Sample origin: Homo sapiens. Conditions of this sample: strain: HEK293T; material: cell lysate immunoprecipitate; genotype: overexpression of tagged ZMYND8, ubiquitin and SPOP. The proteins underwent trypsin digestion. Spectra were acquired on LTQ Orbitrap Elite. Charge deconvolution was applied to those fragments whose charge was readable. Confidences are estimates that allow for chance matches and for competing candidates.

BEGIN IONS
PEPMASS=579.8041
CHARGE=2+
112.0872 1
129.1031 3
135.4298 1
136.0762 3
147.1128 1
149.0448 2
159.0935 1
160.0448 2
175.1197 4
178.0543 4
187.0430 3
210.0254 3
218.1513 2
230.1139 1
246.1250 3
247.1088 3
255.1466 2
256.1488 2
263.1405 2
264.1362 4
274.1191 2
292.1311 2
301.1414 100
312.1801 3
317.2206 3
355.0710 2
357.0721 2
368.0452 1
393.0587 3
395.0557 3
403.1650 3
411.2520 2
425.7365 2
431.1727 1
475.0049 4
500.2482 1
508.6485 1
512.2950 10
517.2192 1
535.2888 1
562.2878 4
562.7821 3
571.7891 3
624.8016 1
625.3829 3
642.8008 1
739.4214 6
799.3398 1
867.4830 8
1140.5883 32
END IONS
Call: QYQNITVHR
Chance of being right: 0.99
Modifications: none; Elemental formula: C50H79N17O15; Calculated monoisotopic mass: 1157.5942 Da; Precursor mass error: -0.4 ppm; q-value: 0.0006; Protein: X-ray repair cross-complementing protein 5 (XRCC5, P13010); Observed mass: 1157.594 Da; Order not shown by the fragments: Q1-Y2
Ions assigned:
y(4)	512.2950
y(7)	867.4830
y(6)	739.4214
y(1)	175.1197
a(2)	264.1362
Imm-Y	136.0762
y(5)	625.3829
b(3)-NH3	403.1650
y(2)	312.1801
b(2)	292.1311
b(2)-H2O	274.1191
y(3)	411.2520
y(7)-NH3 2+	425.7365
Imm-R-NH3	112.0872